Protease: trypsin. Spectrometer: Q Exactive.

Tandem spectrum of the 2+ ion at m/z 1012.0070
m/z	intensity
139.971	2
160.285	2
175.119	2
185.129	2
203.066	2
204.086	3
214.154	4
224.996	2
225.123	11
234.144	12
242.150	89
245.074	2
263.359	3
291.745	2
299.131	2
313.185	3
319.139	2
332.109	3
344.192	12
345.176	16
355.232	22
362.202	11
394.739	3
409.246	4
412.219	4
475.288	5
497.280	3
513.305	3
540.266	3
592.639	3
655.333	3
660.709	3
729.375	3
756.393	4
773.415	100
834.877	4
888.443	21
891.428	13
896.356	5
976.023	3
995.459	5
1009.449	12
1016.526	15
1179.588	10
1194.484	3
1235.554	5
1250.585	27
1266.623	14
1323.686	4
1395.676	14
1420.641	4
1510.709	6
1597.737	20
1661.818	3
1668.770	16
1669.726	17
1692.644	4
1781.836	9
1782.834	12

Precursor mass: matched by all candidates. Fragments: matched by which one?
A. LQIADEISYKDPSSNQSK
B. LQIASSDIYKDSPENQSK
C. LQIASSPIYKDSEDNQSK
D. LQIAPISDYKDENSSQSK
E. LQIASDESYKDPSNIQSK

(E)
Series b and y, matched ions: 10 for A, 12 for B, 12 for C, 10 for D and 20 for E.

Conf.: very high, 99%
Assignments: {"185.13": "int IA", "203.07": "int SD", "214.15": "a2", "225.12": "b2-NH3", "234.14": "y2", "242.15": "b2", "245.07": "int DE", "313.19": "int QIA", "332.11": "int SDE", "344.19": "y3-H2O", "345.18": "y3-NH3", "355.23": "b3", "362.20": "y3", "409.25": "b4-NH3", "412.22": "int PSNI", "475.29": "y4", "513.31": "b5", "756.39": "y7-NH3", "773.42": "y7", "834.88": "y15 2+", "888.44": "y8", "891.43": "y16 2+", "1016.53": "y9", "1179.59": "y10", "1250.59": "b11", "1266.62": "y11", "1395.68": "y12", "1510.71": "y13", "1597.74": "y14", "1661.82": "b15", "1668.77": "y15", "1781.84": "y16", "1782.83": "y16 iso1"}